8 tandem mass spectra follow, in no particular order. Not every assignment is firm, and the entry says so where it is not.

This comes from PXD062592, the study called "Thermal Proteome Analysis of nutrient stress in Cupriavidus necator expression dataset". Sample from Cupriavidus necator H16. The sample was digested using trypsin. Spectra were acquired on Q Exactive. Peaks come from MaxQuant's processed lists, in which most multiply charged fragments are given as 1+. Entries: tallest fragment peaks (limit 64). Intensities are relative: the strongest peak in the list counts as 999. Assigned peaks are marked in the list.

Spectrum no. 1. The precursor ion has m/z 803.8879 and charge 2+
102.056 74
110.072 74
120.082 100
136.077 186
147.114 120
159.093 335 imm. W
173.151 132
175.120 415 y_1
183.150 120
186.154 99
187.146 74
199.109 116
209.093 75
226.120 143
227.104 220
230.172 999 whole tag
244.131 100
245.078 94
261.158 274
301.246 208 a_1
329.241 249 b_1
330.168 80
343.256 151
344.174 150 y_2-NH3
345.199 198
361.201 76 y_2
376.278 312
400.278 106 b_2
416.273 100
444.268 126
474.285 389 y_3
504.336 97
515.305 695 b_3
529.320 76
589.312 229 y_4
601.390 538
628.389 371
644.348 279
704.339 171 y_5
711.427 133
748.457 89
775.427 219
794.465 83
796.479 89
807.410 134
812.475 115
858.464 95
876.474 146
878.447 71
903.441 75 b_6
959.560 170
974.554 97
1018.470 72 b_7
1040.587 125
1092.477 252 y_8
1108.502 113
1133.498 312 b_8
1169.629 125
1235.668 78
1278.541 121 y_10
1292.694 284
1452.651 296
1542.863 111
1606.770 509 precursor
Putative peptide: (+229.16)-VADWSDDDIWR, probability 99%

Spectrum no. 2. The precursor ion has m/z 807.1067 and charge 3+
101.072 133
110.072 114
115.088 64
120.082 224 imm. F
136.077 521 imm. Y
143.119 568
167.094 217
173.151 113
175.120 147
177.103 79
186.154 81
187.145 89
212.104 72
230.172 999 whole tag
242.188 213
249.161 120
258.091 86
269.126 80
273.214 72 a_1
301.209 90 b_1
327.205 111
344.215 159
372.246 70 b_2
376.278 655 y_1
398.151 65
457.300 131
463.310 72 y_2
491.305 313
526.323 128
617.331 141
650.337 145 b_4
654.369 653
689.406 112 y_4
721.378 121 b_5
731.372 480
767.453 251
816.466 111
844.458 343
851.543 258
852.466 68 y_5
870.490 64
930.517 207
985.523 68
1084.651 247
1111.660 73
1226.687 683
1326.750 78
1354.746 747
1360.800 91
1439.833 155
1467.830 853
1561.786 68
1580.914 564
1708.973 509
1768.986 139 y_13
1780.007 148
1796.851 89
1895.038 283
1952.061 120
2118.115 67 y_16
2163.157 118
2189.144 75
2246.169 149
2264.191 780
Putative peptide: (+229.16)-AAYDAFNTLITRYPESK(+229.16) with an M+1 precursor, probability 85%

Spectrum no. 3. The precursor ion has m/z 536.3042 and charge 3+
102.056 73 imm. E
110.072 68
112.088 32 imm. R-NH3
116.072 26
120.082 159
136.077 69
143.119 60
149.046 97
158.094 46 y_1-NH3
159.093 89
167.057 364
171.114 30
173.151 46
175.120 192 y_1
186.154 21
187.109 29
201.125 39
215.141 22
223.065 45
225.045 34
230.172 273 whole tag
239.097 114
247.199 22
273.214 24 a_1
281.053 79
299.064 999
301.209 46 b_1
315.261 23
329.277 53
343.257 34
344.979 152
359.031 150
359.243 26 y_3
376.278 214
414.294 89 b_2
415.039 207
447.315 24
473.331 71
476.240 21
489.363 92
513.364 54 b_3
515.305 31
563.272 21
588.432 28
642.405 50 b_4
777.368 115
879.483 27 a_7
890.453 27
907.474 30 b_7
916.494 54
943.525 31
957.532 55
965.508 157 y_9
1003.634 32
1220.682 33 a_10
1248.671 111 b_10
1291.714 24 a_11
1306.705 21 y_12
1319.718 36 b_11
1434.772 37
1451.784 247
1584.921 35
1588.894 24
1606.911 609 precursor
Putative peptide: (+229.16)-ALVEGGEVIEALR and a sodium ion in place of a proton (+21.982 Da), position not fixed by the fragments, probability 40%

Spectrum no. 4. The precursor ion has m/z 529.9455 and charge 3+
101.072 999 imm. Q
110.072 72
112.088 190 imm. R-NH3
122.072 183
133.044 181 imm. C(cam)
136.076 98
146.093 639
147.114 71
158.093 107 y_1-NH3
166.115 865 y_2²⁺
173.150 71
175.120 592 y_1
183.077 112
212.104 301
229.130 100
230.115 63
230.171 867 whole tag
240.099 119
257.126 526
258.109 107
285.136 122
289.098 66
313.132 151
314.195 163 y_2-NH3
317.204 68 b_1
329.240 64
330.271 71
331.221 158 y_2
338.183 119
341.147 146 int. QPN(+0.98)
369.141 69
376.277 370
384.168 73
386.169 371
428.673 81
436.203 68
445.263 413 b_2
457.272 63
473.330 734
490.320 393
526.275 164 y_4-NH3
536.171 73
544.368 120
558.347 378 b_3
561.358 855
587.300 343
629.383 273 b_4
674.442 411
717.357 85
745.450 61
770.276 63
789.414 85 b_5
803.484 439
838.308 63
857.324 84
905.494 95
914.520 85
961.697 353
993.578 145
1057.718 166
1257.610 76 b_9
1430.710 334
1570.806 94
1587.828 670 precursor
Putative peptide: (+229.16)-SQIAC(+57.02)QQPN(+0.98)RR, probability 99%

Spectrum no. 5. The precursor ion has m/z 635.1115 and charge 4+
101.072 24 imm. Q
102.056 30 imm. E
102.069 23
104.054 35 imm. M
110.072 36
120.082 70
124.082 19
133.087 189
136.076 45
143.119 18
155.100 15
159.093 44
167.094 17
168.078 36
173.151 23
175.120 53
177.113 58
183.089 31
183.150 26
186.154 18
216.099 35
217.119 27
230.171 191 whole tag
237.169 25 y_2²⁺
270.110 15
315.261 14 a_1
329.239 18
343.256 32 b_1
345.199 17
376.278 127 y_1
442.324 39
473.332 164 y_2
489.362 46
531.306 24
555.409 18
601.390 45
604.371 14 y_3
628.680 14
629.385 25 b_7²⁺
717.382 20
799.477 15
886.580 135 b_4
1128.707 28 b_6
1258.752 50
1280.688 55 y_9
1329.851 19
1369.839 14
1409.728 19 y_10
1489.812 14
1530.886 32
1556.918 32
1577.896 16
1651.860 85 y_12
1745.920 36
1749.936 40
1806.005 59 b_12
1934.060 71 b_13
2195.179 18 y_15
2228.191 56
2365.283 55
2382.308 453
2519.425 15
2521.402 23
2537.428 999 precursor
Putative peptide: (+229.16)-LK(+229.16)ADLEEIGQVEQMPK(+229.16) with a sodium ion in place of a proton (+21.982 Da) (unlocalised), probability 90%

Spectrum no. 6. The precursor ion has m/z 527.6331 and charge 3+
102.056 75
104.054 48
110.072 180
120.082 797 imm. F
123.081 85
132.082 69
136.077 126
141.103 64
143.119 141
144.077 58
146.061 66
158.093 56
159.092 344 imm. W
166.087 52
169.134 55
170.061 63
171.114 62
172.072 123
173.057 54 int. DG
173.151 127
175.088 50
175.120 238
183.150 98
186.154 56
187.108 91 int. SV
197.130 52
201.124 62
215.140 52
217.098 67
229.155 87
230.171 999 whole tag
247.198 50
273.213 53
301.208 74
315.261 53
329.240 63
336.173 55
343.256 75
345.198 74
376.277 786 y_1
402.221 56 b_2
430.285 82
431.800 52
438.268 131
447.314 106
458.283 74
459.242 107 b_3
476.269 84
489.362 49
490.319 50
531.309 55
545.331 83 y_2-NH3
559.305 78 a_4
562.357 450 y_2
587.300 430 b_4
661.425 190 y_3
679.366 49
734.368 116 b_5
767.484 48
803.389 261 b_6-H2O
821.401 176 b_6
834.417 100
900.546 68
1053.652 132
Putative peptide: (+229.16)-GDGQFSVVWK(+229.16), probability 99%

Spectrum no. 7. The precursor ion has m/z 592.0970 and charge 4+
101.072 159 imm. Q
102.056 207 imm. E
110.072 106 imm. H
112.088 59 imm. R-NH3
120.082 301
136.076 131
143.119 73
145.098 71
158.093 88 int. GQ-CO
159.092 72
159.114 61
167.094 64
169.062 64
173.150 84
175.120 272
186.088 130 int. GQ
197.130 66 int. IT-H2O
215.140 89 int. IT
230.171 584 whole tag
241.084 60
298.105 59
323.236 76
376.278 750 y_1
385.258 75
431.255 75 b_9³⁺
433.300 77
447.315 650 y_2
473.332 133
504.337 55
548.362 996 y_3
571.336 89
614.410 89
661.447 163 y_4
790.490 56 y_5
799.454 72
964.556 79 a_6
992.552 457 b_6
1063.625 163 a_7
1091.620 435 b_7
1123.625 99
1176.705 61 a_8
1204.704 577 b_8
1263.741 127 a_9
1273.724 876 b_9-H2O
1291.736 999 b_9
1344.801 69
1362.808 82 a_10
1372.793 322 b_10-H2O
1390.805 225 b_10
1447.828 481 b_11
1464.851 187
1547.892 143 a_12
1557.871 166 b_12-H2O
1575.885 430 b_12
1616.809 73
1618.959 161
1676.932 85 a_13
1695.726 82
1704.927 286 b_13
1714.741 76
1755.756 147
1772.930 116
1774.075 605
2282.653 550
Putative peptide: (+229.16)-VRH(+57.02)PSEVLSVGQEITAK(+229.16), probability 70%

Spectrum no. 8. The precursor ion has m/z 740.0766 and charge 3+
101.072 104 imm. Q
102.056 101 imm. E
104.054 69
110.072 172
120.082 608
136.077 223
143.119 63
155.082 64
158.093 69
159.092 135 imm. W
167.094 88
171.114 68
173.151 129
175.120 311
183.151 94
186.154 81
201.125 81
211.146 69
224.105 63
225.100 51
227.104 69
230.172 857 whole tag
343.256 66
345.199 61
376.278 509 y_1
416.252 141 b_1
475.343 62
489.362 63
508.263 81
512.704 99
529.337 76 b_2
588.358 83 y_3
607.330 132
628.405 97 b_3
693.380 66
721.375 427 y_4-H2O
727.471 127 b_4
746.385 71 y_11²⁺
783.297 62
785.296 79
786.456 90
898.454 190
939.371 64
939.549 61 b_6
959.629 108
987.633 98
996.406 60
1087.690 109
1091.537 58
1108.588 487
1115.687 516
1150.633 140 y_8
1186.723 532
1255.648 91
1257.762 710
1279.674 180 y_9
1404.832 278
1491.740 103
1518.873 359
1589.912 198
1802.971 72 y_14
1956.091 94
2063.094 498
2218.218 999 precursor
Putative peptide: (+229.16)-WLVVPDELGLQEPDK(+229.16) with a sodium ion in place of a proton (+21.982 Da); the site is not settled, probability 90%